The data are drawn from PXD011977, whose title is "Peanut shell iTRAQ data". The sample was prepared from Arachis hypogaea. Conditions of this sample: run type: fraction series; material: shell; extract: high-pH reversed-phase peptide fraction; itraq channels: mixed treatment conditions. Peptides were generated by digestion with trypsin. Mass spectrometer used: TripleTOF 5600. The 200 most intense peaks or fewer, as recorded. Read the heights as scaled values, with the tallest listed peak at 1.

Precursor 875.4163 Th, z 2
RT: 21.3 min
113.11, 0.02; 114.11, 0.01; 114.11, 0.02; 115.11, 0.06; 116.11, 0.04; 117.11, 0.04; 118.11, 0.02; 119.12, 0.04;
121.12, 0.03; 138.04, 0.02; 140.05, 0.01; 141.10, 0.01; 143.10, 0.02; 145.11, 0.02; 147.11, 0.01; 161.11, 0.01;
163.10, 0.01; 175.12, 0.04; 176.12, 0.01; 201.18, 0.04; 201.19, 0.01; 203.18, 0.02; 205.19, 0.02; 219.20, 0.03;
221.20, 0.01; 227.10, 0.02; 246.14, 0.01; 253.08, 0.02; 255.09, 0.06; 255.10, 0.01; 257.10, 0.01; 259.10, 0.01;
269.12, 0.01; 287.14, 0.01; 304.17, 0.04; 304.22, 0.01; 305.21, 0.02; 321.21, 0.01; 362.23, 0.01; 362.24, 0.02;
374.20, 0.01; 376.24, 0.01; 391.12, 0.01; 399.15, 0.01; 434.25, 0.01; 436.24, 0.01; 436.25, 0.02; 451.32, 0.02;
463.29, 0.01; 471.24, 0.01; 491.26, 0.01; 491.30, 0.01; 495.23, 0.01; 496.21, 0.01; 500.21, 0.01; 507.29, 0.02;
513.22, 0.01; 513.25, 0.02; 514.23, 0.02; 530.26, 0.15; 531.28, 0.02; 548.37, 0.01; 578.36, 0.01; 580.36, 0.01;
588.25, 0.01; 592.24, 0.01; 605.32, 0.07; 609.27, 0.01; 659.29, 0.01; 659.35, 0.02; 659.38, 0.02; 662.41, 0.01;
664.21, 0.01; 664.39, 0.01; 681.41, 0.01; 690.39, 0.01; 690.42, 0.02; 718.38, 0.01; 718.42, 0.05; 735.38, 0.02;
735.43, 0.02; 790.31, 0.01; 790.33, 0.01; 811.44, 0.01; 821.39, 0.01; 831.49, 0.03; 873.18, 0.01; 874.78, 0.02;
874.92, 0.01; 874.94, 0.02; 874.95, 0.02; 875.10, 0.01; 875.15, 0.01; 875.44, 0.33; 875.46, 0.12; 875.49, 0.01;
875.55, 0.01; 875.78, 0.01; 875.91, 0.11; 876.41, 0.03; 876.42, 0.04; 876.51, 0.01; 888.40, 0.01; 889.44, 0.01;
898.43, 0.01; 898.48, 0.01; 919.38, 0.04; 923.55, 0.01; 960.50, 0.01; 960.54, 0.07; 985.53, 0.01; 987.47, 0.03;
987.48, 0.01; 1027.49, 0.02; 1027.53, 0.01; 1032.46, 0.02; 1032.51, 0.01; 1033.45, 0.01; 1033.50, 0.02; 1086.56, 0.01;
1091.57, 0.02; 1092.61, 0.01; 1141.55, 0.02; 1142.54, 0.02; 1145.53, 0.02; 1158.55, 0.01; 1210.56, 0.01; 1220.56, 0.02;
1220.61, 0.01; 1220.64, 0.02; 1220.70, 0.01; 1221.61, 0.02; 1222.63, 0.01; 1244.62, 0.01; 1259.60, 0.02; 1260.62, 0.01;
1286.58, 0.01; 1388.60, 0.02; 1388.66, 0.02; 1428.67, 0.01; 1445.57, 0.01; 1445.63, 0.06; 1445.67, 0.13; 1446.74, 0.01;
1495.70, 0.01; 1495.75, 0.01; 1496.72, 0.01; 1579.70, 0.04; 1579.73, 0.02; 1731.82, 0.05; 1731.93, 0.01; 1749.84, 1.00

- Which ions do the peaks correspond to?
  y1 at 175.12; y2 at 304.17; y4 at 530.26; y5 at 659.29; y6 at 790.31; y7 at 919.38; y8 at 1032.46; y9 at 1145.53; y10 at 1259.60; y11 at 1388.66; b1 at 362.24; b2 at 491.26; b3 at 605.32; b4 at 718.42; b5 at 831.49; b6 at 960.54; b7 at 1091.57; b8 at 1220.64; b10 at 1446.74; y2-NH3 at 287.14; y4-NH3 at 513.22; b10-H2O at 1428.67; a2 at 463.29; a4 at 690.42; prec^2 at 875.44; reporter ion at 113.11; reporter ion at 114.11; reporter ion at 114.11; reporter ion at 115.11; reporter ion at 116.11; reporter ion at 117.11; reporter ion at 118.11; reporter ion at 119.12

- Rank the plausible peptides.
  [+304.2054]-GENLLEMEPEER 0.99